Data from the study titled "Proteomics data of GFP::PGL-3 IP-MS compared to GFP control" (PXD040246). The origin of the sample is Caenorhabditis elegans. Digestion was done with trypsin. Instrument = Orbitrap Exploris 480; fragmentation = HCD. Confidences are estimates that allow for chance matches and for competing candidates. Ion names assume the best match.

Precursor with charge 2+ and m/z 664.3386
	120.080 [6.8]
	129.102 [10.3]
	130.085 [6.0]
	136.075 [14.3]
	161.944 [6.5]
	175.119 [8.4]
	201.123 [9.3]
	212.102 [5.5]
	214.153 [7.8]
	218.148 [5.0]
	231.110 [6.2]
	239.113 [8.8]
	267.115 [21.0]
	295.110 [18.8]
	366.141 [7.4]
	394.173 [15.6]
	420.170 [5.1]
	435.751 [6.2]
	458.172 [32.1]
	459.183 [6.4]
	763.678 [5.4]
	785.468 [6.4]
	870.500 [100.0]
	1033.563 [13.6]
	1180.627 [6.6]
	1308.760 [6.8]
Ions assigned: y1 +R 175.12 | y8 870.50 | y8++ 435.75 | y9 +Y 1033.56 | y10 +F 1180.63 | b2 +M[+15.9949]F 295.11 | b3 +Y 458.17 | b2-CH4SO 231.11 | b3-CH4SO 394.17 | a2 267.12 | int(LS) 201.12 | immonium F 120.08 | immonium Y 136.08
Candidates:
1. M[+15.9949]FYPAVVLSER - very likely
Mods: oxidation on M1
Elemental formula: C61H94N14O17S
Cleavages seen: 4 of 10
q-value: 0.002
Precursor neutral mass: 1326.663 Da